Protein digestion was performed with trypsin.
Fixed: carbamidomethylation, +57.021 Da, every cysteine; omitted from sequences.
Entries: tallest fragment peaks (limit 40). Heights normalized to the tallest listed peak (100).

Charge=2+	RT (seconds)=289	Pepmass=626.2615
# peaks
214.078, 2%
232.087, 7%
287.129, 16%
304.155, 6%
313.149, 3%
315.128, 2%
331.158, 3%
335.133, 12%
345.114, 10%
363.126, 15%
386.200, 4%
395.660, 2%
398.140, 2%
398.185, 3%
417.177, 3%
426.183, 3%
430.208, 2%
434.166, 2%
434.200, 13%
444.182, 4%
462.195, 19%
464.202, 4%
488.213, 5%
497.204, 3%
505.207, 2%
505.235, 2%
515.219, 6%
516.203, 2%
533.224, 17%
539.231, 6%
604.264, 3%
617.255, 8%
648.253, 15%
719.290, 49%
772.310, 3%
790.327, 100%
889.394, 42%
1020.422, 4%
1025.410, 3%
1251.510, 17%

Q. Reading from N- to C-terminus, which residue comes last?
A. R, that is, arginine.

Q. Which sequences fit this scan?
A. SSGMVAADNDER, probability 99%

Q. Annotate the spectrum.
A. 790.327 is y7, 719.290 is b8, 889.394 is y8, 462.195 is b5, 533.224 is y4, 1251.510 is precursor, 287.129 is y2-17, 363.126 is b4, 648.253 is y5, 434.200 is a5, 335.133 is a4, 345.114 is b4-18, 617.255 is precursor-18^2, 232.087 is b3, 515.219 is b6-18, 304.155 is y2, 539.231 is y10^2, 1020.422 is y9, 444.182 is b5-18, 604.264 is b7, 772.310 is y7-18, 395.660 is y7^2, 516.203 is y4-17, 214.078 is b3-18

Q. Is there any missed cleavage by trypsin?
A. None were missed.

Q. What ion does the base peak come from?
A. At m/z 790.327 the ion is y7, which denotes the last 7 residues (AADNDER), charge 1+.

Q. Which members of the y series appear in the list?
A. y2, y4, y5, y7, y8, y9 and y10.